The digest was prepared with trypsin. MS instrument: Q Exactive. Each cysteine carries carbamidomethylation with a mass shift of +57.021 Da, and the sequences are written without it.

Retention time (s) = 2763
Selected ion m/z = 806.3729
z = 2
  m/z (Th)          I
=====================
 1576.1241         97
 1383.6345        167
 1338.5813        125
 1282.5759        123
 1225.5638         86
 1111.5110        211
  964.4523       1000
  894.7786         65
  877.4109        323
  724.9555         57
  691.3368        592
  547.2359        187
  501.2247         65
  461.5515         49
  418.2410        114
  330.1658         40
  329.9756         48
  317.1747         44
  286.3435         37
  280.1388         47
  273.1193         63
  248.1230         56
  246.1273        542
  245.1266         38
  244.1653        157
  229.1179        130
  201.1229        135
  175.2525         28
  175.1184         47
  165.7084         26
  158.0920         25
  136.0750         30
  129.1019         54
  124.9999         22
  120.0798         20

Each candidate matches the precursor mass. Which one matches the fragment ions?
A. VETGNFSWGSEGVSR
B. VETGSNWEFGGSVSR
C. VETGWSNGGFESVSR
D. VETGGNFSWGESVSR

Candidate A: VETGNFSWGSEGVSR. Matches among the b and y ions: 12 for A, 6 for B, 6 for C and 6 for D.

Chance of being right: 99%
Identified fragments: 175.1184 is y1; 418.2410 is y4; 691.3368 is y7; 877.4109 is y8; 964.4523 is y9; 1111.5110 is y10; 1225.5638 is y11; 1282.5759 is y12; 1383.6345 is y13; 229.1179 is b2; 330.1658 is b3; 501.2247 is b5; 158.0920 is y1-NH3; 245.1266 is y2-NH3; 201.1229 is a2; 273.1193 is int TGN; 120.0798 is Imm-F